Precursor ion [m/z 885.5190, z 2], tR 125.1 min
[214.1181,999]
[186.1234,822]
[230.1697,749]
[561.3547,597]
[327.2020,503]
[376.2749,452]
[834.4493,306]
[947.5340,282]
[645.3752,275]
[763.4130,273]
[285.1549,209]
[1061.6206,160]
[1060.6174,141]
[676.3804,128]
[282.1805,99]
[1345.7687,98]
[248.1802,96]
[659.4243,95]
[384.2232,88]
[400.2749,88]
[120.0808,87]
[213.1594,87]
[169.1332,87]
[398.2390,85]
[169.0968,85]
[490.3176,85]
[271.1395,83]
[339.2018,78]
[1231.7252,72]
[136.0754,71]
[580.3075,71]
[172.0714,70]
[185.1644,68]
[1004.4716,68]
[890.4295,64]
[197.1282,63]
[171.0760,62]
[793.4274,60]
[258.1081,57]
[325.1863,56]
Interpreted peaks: y1 376.2749, y3 561.3547, y4 676.3804, y5 763.4130, y6 834.4493, y7 947.5340, y8 1060.6174, b2 214.1181, b3 327.2020, b6-NH3 580.3075, a2 186.1234, internal NG 172.0714, internal VI-CO 185.1644, internal VI 213.1594, internal VNG 271.1395, internal NGL 285.1549, internal IVNG 384.2232, internal NGLI 398.2390, cleaved tag 230.1697, y8 M+1 1061.6206
Proposed peptides: {"NVIVNGLILASDGQK(tmt)": "99%"}
Modifications: a TMT 6/10/11-plex tag on K15 | Elemental formula: C75[13C]4H137N20[15N]O24 | Matched intensity: 78% | Bonds covered: 9 of 14 | Protein match: Isoleucine--tRNA ligase, cytoplasmic (Iars1, Q8BU30) | Species: Mus musculus | Residues whose order the peaks leave open: N1-V2, V4-L7, G13-Q14

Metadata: The sample comes from Mus musculus. Digested with trypsin. Which instrument and fragmentation? Q Exactive and HCD.